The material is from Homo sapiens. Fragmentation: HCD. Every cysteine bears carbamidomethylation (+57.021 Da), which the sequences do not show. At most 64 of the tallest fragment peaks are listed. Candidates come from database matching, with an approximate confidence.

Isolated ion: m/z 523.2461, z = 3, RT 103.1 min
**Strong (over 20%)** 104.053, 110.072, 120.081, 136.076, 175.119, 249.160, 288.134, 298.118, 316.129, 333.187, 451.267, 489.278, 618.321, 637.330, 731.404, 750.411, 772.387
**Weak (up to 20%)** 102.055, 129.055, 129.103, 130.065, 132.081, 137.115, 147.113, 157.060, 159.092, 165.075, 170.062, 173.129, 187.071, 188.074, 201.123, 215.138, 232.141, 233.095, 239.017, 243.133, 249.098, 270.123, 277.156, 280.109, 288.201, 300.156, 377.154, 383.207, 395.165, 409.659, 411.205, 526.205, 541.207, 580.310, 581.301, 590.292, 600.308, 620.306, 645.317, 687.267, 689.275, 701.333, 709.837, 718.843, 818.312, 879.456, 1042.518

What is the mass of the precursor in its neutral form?
1566.716 Da, the result of (m/z minus 1.00728) times 3.

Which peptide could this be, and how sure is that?
MEQHYELGEYIR
Confidence in the match: 99%

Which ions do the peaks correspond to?
102.055  immonium E
104.053  immonium M
110.072  immonium H
136.076  immonium Y
175.119  y(1)
187.071  internal GE
215.138  internal EL-28
233.095  a(2)
243.133  internal EL
249.160  internal YI-28
277.156  internal YI
288.201  y(2)
300.156  internal ELG
377.154  internal EQH-18
395.165  internal EQH
409.659  b(6)^2+
451.267  y(3)
526.205  b(4)
580.310  y(4)
590.292  y(9)^2+
620.306  y(5)-17
637.330  y(5)
645.317  y(10)-18^2+
689.275  b(5)
709.837  y(11)-18^2+
718.843  y(11)^2+
750.411  y(6)
818.312  b(6)
879.456  y(7)
1042.518  y(8)

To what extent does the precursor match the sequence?
The mass error is +1.8 ppm, as the calculated m/z is 523.2452.

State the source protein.
Prostatic acid phosphatase (ACP3, P15309), residues 75 to 86.